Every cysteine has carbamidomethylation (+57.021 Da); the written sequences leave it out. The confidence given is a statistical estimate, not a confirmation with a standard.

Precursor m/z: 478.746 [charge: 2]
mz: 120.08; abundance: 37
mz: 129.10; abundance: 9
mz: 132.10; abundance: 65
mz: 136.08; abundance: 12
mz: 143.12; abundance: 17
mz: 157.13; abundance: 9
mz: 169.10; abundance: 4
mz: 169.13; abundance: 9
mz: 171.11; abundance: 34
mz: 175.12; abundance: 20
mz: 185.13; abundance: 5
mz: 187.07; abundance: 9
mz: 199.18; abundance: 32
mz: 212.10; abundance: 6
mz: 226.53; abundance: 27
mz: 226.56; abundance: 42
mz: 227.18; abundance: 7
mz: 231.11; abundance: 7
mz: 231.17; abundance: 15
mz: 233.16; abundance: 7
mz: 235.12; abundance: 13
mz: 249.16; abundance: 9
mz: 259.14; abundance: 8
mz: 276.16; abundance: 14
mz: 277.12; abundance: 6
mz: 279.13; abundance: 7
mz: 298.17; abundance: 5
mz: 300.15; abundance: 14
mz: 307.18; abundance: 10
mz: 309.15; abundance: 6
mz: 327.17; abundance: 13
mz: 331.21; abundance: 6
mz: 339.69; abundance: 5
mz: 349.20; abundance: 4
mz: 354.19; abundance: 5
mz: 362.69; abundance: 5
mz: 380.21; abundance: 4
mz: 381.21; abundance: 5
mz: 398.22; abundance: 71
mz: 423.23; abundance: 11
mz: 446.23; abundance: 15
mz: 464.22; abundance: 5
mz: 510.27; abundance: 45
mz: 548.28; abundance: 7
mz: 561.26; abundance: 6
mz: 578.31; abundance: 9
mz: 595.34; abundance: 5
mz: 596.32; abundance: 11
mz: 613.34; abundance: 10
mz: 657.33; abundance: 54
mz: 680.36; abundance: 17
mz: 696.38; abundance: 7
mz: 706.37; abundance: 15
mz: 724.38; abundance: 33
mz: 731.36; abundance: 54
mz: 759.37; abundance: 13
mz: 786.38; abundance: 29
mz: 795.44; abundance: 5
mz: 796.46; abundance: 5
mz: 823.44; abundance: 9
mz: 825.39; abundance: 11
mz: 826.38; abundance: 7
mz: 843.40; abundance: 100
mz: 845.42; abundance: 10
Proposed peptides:
  LGEFSFTR (99%)
Molecular formula: C44H65N11O13 | Matched intensity: 37% | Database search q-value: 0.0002 | Protein: Small ribosomal subunit protein uS19 (rpsS, A0ABX5QRP2) | Location: 71-78 | Precursor neutral mass: 955.477 Da
Matched peaks: 175.12 y1; 276.16 y2; 423.23 y3; 510.27 y4; 657.33 y5; 786.38 y6; 843.40 y7; 171.11 b2; 300.15 b3; 259.14 y2-NH3; 825.39 y7-H2O; 143.12 a2; 120.08 imm(F)

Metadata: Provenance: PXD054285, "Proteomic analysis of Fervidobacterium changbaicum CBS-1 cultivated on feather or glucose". Taxon: Fervidobacterium changbaicum. Sample details: strain: CBS-1; genome: CP026721. Protease used: trypsin. The spectra were recorded on Orbitrap Exploris 480.